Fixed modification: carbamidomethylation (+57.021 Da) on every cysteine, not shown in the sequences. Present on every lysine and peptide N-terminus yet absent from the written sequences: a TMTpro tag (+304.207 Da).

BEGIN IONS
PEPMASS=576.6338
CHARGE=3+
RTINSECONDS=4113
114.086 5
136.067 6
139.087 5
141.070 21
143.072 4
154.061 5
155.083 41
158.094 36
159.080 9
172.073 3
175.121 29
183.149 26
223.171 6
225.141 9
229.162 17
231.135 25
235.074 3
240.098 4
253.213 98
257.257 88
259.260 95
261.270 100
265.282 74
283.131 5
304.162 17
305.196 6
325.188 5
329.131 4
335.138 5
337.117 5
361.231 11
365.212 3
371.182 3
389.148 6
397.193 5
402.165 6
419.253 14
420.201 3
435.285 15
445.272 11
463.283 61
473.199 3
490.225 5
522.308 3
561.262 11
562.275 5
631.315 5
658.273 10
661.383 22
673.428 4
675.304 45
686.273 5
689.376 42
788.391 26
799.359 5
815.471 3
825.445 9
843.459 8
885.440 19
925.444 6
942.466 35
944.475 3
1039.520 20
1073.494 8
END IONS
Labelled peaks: 158.094: y1-NH3; 175.121: y1; 304.162: y2; 325.188: internal PIN; 402.165: y3-NH3; 435.285: a2; 445.272: b2-H2O; 463.283: b2; 473.199: y4-NH3; 490.225: y4; 561.262: y5; 658.273: y6-NH3; 661.383: a4; 675.304: y6; 689.376: b4; 788.391: y7; 825.445: b6-H2O; 843.459: b6; 885.440: y8; 925.444: y9-NH3; 942.466: y9; 1039.520: y10
Likeliest peptide: GTPEPGPINAADER
Conf.: 0.99
Mods: only the fixed ones; Elemental formula: C67[13C]7H119N19[15N]2O26; Theoretical neutral mass: 1726.8811 Da; Mass error: -0.9 ppm; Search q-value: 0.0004; Protein match: Aspartyl aminopeptidase (Dnpep, A0A9J7F7L7); Residues: 202-215; Stretches of unproven order: G1-T2, P3-E4, A11-D12

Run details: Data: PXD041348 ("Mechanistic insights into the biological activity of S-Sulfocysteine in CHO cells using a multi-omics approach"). The sample was obtained from Cricetulus griseus. Recorded for this sample: run type: fraction series; strain: CHO-K1 GS; material: cells; extract: tryptic peptides, high pH reversed-phase fraction; fraction: fraction 1. Digestion of the proteins employed trypsin. Recorded on timsTOF Pro.